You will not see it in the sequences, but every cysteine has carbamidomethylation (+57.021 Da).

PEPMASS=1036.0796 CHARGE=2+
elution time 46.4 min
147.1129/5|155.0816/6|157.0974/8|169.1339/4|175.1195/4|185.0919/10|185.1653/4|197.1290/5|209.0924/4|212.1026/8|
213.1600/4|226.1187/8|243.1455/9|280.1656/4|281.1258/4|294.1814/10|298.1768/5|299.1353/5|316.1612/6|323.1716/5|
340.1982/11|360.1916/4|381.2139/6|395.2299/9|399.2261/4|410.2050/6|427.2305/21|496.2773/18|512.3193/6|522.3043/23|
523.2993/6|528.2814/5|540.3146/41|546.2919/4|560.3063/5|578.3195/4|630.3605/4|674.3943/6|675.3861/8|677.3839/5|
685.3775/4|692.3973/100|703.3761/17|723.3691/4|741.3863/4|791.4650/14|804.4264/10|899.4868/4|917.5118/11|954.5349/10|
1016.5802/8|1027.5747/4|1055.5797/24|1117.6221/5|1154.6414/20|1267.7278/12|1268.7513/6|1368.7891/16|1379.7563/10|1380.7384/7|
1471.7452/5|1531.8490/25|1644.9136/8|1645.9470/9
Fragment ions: y1+ +K (147.1129); y2+ +F (294.1814); y3+ +T (395.2299); y4+ +T (496.2773); y6+ +PV (692.3973); y7+ +V (791.4650); y8+ +Y (954.5349); y9+ +T (1055.5797); y10+ +V (1154.6414); y11+ +L (1267.7278); y12+ +T (1368.7891); y13+ +Y (1531.8490); y14+ +L (1644.9136); b2+ +SP (185.0919); b3+ +N (299.1353); b4+ +K (427.2305); b5+ +L (540.3146); b6+ +Y (703.3761); b7+ +T (804.4264); b8+ +L (917.5118); b9+ +V (1016.5802); b10+ +T (1117.6221); b12+ +YV (1379.7563); y5-NH3+ (578.3195); y6-H2O+ (674.3943); b3-H2O+ (281.1258); b4-NH3+ (410.2050); b5-H2O+ (522.3043); a2+ (157.0974); a5+ (512.3193); a6+ (675.3861); precursor-NH3++ (1027.5747); int VP-CO (169.1339); int LV-CO (185.1653); int VP (197.1290); int PN (212.1026); int LV (213.1600); int NK (243.1455); int PVT-H2O (280.1656); int PVT (298.1768); int PNK (340.1982); int YVP (360.1916); int PVTT (399.2261); int PVTTF (546.2919)
Putative peptide: SPNKLYTLVTYVPVTTFK
Confidence in the match: 99%
Competing matches: none
Modified residues: none
Chemical formula: C99H155N21O27
Monoisotopic mass: 2070.1401 Da
Error: +2.2 ppm
Matched intensity: 84%
Backbone bonds with an ion: 15 of 17
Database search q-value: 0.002
Source protein: Large ribosomal subunit protein eL31 (Rpl31, P62900)
Position in protein: 98-115
Organism: Mus musculus
Precursor neutral mass: 2070.145 Da

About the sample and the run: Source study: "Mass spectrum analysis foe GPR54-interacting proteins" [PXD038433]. Species sampled: Mus musculus. The sample: strain: RAW264.7; material: macrophage cell line whole-cell lysate; time: 20 minutes; extract: anti-Gpr54 immunoprecipitation, on-bead tryptic digest. Proteins were digested with trypsin. MS2 spectra: HCD, acquired on Q Exactive.